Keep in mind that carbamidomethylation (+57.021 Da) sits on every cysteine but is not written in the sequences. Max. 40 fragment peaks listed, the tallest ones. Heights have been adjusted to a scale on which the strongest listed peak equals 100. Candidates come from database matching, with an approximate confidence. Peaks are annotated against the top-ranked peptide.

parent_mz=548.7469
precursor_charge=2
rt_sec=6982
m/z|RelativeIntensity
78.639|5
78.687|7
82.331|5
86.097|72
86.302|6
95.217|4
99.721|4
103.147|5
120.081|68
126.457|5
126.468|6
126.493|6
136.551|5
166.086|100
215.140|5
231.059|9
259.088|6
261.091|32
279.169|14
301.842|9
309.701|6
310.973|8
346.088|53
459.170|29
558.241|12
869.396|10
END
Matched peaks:
86.097 → Imm-L/I
120.081 → Imm-F
166.086 → y1
231.059 → b2
261.091 → int. ME
279.169 → y2
346.088 → b3
459.170 → b4
558.241 → b5
Suggested sequence: DDDLVMELF
Probability correct: 99%
Mods: none; Share of listed intensity explained: 79%; Backbone bonds with an ion: 6 of 8; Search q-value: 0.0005; Protein: Phytanoyl-CoA dioxygenase family protein (SMACR_03481, A0A8S8ZXQ5); Neutral mass: 1095.479 Da; Order taken from the database: M6-E7

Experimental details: The material is from Sordaria macrospora. The sample: strain: R19027 (wild type); genotype: wild type; genome: PRJNA391581; material: mycelium; time: 7 days; medium: BMM liquid medium; method: trypsin digestion, pH 8. Protease for the digest: trypsin.